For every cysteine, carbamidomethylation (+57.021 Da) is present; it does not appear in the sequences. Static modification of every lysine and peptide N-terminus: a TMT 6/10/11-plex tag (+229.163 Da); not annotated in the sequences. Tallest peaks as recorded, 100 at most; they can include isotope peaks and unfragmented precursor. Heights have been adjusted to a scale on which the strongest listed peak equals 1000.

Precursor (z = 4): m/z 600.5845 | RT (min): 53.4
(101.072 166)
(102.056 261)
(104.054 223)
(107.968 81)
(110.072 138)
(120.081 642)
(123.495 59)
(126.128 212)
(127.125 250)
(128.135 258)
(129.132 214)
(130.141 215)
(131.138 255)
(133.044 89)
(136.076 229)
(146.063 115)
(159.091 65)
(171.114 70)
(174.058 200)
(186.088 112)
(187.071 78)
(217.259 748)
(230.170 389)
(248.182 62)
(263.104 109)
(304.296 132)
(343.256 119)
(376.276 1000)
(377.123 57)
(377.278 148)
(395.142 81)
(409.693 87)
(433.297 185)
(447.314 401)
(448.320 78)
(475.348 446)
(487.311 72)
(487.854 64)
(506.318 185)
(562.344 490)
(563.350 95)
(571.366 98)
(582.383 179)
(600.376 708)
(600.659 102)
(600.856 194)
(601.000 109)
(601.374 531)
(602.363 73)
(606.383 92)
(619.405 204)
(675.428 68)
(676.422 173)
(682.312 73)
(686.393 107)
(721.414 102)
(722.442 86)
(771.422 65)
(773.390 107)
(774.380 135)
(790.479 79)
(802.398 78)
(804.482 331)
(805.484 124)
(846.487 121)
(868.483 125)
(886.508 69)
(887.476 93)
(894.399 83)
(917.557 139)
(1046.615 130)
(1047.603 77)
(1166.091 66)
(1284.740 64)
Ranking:
1) IYLGQLECFSLGNLDAK: 99%
Modifications: only the fixed ones
Formula: C103[13C]8H177N23[15N]2O31S
Share of listed intensity explained: 54%
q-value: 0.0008
Taxon: Rattus norvegicus
Precursor neutral mass: 2398.309 Da
Assignments: 376.276 y1+, 120.081 imm. F, 562.344 y3+, 447.314 y2+, 230.170 intact tag, 804.482 b5+, 102.056 imm. E, 128.135 reporter, 131.138 reporter, 127.125 reporter, 136.076 imm. Y, 130.141 reporter, 129.132 reporter, 126.128 reporter, 619.405 b3+, 506.318 b2+, 676.422 b4+, 101.072 imm. Q, 377.278 y1+ M+1, 917.557 b6+, 1046.615 b7+, 805.484 b5+ M+1, 846.487 y6+, 343.256 b1+, 186.088 int. GQ, 563.350 y3+ M+1, 133.044 imm. C(cam), 395.142 int. CFS, 448.320 y2+ M+1, 187.071 int. DA, 171.114 int. LG, 675.428 y4+

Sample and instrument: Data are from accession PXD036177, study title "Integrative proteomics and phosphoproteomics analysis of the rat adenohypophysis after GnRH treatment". Sample species: Rattus norvegicus. Sample conditions: material: adenohypophysis; multiplexed conditions: negative control and GnRH (gonadorelin) treated. Cleaved with trypsin. Instrument used: Q Exactive HF. Fragmentation used: HCD.